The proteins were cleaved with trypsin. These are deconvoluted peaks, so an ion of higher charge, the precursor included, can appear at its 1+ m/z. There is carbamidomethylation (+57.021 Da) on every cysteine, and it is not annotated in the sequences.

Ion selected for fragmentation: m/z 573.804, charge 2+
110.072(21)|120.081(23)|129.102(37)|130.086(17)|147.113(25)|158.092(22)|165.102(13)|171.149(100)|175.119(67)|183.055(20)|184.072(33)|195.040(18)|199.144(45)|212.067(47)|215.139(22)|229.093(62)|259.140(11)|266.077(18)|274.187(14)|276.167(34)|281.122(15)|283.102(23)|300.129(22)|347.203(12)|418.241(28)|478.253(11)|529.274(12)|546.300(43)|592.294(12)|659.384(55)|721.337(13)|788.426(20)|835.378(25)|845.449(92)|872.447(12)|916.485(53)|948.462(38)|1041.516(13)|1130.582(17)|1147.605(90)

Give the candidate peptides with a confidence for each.
VVLNENTTEK, probability 0.99

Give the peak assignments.
y1-18 at 129.102, y1-17 at 130.086, y1 at 147.113, a2 at 171.149, b2 at 199.144, y4 at 478.253, y5 at 592.294, y6 at 721.337, y7 at 835.378, y8 at 948.462